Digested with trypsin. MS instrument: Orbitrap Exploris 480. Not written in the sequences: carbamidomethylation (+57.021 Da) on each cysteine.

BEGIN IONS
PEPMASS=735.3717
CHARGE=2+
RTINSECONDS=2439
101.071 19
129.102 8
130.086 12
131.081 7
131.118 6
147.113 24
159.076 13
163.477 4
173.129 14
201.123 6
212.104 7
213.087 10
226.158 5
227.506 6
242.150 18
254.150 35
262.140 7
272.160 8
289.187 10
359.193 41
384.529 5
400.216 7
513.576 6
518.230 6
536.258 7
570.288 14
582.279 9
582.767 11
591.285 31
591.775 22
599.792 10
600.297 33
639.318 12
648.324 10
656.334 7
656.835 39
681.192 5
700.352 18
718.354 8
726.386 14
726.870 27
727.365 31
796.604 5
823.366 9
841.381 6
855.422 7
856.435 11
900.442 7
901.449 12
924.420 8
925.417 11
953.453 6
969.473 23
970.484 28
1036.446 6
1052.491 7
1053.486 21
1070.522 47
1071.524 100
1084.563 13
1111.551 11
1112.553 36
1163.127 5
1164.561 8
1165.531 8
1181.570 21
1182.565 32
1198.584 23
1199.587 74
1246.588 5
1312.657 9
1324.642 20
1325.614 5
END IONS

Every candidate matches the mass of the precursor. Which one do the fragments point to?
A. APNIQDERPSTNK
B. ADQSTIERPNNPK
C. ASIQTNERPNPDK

C, which is ASIQTNERPNPDK.

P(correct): 0.99
Fragment annotation: 1070.522 -> y_9, 359.193 -> y_3, 254.150 -> b_3-H2O, 591.285 -> y_10-NH3++, 970.484 -> y_8 M+1, 147.113 -> y_1, 1198.584 -> y_10, 969.473 -> y_8, 1053.486 -> y_9-NH3, 1181.570 -> y_10-NH3, 101.071 -> Imm-Q, 570.288 -> y_5, 726.386 -> y_6, 159.076 -> b_2, 130.086 -> y_1-NH3, 1111.551 -> b_10, 599.792 -> y_10++, 129.102 -> y_1-H2O, 272.160 -> b_3, 855.422 -> y_7, 400.216 -> b_4, 656.334 -> y_11++, 131.081 -> a_2, 262.140 -> y_2, 900.442 -> b_8